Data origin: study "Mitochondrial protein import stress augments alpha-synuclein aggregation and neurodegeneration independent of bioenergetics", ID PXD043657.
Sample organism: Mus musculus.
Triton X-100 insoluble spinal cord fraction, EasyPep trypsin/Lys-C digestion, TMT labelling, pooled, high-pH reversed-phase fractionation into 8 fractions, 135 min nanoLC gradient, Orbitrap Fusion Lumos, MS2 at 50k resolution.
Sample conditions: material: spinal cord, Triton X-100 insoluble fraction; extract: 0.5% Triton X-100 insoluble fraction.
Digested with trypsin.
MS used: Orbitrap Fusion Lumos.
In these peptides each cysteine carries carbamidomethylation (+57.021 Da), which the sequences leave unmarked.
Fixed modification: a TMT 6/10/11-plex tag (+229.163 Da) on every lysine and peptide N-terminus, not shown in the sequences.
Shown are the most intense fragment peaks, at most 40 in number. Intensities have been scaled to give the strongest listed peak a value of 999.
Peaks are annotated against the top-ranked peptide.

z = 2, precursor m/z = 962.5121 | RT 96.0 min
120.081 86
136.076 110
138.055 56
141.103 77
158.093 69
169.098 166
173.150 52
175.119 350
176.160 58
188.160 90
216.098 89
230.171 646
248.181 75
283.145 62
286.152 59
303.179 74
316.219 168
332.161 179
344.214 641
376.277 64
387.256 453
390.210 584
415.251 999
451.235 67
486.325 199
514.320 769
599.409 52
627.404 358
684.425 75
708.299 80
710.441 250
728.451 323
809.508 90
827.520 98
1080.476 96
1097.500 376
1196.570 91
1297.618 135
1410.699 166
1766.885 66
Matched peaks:
y1: 175.119
y2: 303.179
y3: 390.210
y9: 1097.500
y10: 1196.570
y11: 1297.618
y12: 1410.699
b1: 344.214
b2: 415.251
b3: 514.320
b4: 627.404
b5: 728.451
b6: 827.520
y1-NH3: 158.093
y2-NH3: 286.152
y9-NH3: 1080.476
b5-H2O: 710.441
b6-H2O: 809.508
a1: 316.219
a2: 387.256
a3: 486.325
a4: 599.409
int. PA-CO: 141.103
int. PA: 169.098
int. SQ: 216.098
int. PAY: 332.161
int. PAYFND: 708.299
immonium F: 120.081
immonium Y: 136.076
cleaved tag: 230.171
Candidates, best first:
  NAVITVPAYFNDSQR [secure]
Monoisotopic mass: 1923.0053 Da; Precursor error: +2.3 ppm; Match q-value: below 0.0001; Measured neutral mass: 1923.010 Da